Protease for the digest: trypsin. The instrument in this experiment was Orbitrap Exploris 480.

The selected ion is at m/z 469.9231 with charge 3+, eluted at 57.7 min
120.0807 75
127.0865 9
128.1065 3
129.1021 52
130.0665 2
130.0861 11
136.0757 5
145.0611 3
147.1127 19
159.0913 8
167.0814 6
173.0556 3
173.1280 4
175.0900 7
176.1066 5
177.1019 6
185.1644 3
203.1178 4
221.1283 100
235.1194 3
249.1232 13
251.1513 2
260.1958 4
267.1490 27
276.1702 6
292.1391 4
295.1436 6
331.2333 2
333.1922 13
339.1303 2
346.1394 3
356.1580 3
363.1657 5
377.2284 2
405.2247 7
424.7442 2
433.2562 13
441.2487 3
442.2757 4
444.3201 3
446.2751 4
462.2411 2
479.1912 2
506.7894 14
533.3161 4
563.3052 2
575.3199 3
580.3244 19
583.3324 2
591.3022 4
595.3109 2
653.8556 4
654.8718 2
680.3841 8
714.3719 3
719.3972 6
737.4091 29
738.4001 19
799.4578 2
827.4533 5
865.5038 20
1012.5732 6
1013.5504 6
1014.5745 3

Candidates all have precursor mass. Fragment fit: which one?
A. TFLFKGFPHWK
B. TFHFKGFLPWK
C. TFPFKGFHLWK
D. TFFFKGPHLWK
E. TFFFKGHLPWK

Candidate D.

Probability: 0.99
Peak identities: 120.0807: imm(F); 129.1021: y1-H2O; 130.0861: y1-NH3; 147.1127: y1; 159.0913: imm(W); 221.1283: a2; 235.1194: internal PH; 249.1232: b2; 251.1513: internal HL; 267.1490: internal FF-CO; 276.1702: internal FK; 292.1391: internal GPH; 295.1436: internal FF; 333.1922: y2; 405.2247: internal GPHL; 424.7442: y7-NH3²⁺; 433.2562: y7²⁺; 446.2751: y3; 506.7894: y8²⁺; 580.3244: y9²⁺; 583.3324: y4; 653.8556: y10²⁺; 680.3841: y5; 737.4091: y6; 865.5038: y7; 1012.5732: y8